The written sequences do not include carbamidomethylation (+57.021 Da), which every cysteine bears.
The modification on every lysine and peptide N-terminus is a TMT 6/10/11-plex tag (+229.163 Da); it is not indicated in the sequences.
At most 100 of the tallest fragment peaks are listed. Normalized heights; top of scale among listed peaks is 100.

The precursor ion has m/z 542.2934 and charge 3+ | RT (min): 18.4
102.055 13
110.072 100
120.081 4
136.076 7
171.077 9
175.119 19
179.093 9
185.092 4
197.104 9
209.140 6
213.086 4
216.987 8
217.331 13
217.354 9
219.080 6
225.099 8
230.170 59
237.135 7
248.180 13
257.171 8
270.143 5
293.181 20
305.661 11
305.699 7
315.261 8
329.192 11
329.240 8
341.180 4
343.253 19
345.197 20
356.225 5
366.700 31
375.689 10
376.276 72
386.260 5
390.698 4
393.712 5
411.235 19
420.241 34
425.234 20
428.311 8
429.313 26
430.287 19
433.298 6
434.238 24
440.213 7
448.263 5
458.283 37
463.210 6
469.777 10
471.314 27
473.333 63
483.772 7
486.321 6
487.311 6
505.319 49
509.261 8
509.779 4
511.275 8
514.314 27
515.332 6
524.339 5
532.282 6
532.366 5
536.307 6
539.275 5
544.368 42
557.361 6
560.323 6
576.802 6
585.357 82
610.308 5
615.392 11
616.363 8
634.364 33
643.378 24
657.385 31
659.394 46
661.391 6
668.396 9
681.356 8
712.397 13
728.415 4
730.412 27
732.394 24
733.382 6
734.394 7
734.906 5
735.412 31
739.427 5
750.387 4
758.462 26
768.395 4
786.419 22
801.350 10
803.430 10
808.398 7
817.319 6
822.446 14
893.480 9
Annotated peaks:
376.276,y1
505.319,y2
634.364,y3
735.412,y4
822.446,y5
893.480,y6
329.240,b1
386.260,b2
514.314,b3
585.357,b4
732.394,b5
803.430,b6
487.311,y2-H2O
668.396,b5-CH4SO
739.427,b6-CH4SO
486.321,a3
557.361,a4
102.055,immonium E
230.170,cleaved tag
Interpretation: VGQAM[Oxidation]ASTEEK (prob. 0.99)
Modifications: oxidation on M5 | Monoisotopic mass: 1623.8544 Da | Error: +2.5 ppm | Bond coverage: 10 of 10 | Organism: Rattus norvegicus | Observed mass: 1623.858 Da
Likely co-fragmented peptide: IYHSHVDAPK/3 at m/z 542.31, with y2 473.333, y3 544.368, b3 643.378, y4 659.394, b4 730.412, y5 758.462

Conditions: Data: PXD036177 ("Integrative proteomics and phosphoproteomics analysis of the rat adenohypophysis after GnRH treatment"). Sample origin: Rattus norvegicus. Peptides were generated by digestion with trypsin. Run on Q Exactive HF, fragmented with HCD.